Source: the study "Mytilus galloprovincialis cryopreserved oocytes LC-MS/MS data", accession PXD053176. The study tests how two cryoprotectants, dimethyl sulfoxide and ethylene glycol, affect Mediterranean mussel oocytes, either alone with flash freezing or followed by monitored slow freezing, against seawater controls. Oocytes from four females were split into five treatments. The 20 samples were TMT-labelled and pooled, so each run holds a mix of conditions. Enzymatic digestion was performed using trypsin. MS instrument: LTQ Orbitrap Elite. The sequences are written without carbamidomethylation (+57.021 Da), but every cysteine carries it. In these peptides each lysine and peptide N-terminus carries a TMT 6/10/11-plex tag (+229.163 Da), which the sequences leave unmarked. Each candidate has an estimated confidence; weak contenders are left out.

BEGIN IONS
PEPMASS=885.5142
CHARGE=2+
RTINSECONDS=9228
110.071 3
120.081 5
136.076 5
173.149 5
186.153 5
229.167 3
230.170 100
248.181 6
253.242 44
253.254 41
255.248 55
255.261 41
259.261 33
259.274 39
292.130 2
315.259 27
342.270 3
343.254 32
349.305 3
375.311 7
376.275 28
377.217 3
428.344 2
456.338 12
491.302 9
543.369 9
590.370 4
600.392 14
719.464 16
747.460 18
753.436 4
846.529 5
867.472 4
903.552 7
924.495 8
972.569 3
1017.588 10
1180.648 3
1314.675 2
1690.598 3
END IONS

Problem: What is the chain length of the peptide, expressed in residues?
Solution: The peptide is 12 residues long.

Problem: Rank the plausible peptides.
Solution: ILSGFVGNYVDK
Probability: 0.99

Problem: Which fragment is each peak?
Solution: 120.081 = imm. F, 136.076 = imm. Y, 230.170 = tag ion, 292.130 = SGF internal, 315.259 = a1, 343.254 = b1, 376.275 = y1, 428.344 = a2, 456.338 = b2, 491.302 = y2, 543.369 = b3, 590.370 = y3, 600.392 = b4, 719.464 = a5, 747.460 = b5, 753.436 = y4, 846.529 = b6, 867.472 = y5, 903.552 = b7, 924.495 = y6, 1017.588 = b8, 1180.648 = b9